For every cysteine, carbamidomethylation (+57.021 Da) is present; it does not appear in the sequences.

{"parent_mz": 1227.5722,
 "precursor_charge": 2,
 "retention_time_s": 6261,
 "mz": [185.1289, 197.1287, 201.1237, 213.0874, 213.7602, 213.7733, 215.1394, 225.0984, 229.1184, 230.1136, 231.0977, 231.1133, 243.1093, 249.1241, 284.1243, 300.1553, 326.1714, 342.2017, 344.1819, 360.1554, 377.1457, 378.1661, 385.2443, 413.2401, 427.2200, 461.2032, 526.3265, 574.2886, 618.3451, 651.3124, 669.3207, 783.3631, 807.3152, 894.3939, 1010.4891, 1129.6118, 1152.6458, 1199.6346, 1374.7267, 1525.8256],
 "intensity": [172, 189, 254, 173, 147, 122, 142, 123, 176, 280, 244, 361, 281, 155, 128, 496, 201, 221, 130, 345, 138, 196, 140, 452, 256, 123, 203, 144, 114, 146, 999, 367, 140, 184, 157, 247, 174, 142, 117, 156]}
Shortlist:
1) FTELTVTEFDNFVQNPSLESH (fairly high)
Calculated monoisotopic mass: 2453.1387 Da
Explained intensity: 47%
Backbone bonds with an ion: 6 of 20
Specificity: one end was not made by the enzyme
Peak labels: {"y2-18": 225.0984, "b2-18": 231.1133, "y2": 243.1093, "b2": 249.1241, "int. TEL-18": 326.1714, "int. TEL": 344.1819, "b3-18": 360.1554, "int. FDN": 377.1457, "b3": 378.1661, "int. PSLE": 427.2200, "b5-18": 574.2886, "y6-18": 651.3124, "y6": 669.3207, "y7": 783.3631, "y8-17": 894.3939, "y9": 1010.4891}

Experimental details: The sample was taken from Staphylococcus aureus. The study asks how a phage-resistant clinical Staphylococcus aureus strain of sequence type 239 responds to infection with a Herelleviridae phage. Exponential cultures were either infected with phage vB_SauM-515A1 at MOI 10 or left uninfected for 30 min, in three biological replicates, and analysed by proteomics alongside transcriptomics. Cells were lysed with lysostaphin and deoxycholate, reduced with TCEP, alkylated with chloroacetamide, precipitated with chloroform-methanol, digested with trypsin and desalted on C18. Analysis was by nanoLC reversed-phase C18 on a Q Exactive HF-X with nano-ESI. Recorded for this sample: strain: SA191REV (sequence type 239); material: cells; medium: LB. Protein cleavage by trypsin.